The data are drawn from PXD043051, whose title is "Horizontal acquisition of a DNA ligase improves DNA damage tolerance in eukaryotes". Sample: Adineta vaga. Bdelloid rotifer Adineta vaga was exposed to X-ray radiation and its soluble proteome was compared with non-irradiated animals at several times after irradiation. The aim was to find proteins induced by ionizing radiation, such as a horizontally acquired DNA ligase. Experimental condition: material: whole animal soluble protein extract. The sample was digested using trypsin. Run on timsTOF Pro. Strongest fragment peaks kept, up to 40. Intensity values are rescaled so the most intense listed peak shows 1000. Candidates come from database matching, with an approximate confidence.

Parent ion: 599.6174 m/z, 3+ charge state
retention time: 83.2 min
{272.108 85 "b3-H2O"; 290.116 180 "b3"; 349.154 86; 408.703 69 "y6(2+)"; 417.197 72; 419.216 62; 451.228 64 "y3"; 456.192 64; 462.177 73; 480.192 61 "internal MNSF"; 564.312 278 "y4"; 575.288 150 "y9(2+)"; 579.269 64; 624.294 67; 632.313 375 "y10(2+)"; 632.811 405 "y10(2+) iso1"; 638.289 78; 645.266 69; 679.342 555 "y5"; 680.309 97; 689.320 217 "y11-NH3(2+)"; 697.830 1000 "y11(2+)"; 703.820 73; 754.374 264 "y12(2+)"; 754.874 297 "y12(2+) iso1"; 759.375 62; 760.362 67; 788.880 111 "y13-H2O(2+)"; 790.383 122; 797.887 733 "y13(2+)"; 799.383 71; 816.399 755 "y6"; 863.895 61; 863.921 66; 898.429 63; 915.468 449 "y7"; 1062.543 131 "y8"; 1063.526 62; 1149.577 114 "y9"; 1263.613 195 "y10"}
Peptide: AMSIMNSFVHDIFER
ID confidence: firm, 99%
Mods: none
Molecular formula: C79H121N21O23S2
Precursor error: -4.6 ppm
Bonds covered: 11 of 14
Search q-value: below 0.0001
Order not shown by the fragments: A1-M2, F13-R15